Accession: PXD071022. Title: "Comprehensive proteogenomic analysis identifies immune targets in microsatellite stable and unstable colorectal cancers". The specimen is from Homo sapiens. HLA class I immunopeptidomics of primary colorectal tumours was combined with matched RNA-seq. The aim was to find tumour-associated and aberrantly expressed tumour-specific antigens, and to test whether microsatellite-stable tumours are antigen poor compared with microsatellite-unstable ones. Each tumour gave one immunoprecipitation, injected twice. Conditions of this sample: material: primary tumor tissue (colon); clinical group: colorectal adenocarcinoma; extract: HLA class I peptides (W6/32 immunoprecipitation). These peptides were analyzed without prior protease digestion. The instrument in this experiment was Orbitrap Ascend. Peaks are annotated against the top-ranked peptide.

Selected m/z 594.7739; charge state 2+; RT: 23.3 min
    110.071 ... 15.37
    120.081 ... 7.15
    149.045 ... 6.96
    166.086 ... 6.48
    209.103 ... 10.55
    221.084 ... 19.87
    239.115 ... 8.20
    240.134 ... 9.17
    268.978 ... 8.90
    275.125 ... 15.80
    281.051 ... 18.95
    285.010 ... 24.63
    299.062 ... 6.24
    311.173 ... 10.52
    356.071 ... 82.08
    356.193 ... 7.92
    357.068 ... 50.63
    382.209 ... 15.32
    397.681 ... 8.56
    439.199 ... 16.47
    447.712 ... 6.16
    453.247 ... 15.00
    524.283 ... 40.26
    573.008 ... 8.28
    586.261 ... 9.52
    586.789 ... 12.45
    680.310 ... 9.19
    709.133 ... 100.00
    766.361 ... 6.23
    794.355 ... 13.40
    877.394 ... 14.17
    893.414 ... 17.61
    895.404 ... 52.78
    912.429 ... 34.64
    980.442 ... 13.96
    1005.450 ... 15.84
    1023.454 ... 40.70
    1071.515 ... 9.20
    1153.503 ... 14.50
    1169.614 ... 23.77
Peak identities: y1 (166.09), y8 (980.44), b2 (209.10), b6 (680.31), b7 (794.36), b7²⁺ (397.68), b8 (895.40), b9 (1023.45), b8-H2O (877.39), b8-H2O²⁺ (439.20), b9-H2O (1005.45), a7 (766.36), prec-NH3²⁺ (586.26), imm(H) (110.07), imm(F) (120.08)
Peptide call: AHDRAENTQF
Conf.: 99%
Other contenders: none found
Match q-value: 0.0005 | From protein: Heme oxygenase 2 (HMOX2, P30519) | Protein positions: 44-53 | Organism: Homo sapiens